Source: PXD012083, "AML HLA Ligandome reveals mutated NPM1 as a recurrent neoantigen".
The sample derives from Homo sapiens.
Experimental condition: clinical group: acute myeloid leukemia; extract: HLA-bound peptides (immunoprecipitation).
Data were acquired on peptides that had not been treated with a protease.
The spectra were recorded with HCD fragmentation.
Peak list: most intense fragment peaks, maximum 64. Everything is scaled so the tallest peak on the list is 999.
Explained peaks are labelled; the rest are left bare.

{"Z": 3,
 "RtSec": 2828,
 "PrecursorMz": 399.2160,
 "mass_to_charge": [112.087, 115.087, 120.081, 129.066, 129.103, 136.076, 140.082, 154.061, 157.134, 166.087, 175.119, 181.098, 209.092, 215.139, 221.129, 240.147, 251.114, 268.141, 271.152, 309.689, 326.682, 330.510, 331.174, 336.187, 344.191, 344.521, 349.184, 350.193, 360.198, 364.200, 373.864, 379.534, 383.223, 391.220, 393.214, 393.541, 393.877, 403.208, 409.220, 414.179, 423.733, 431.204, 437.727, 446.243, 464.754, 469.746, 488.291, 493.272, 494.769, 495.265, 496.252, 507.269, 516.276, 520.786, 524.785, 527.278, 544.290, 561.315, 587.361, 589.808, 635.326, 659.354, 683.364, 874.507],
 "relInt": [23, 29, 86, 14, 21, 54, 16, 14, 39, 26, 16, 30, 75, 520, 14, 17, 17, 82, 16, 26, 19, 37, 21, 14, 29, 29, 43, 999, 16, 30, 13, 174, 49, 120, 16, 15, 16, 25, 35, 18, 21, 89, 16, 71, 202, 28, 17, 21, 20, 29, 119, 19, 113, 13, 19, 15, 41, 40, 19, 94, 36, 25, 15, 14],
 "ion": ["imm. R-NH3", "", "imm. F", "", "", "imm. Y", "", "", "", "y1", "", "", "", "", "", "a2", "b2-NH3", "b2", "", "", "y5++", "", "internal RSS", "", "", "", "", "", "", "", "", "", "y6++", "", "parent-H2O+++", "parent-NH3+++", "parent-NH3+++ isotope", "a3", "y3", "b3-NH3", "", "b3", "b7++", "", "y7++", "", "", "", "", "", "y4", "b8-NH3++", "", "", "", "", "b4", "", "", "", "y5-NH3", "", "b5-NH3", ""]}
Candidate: [Gln->pyro-Glu]-QRYLRSSRF (99%)
Formula: C53H82N18O14 | Mass error: +0.3 ppm | Matched intensity: 27% | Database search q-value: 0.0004 | Protein: High affinity 3',5'-cyclic-AMP phosphodiesterase 7A (PDE7A, Q13946) | Position in protein: 115-123 | Neutral mass: 1194.626 Da | Stretches of unproven order: Q1-R2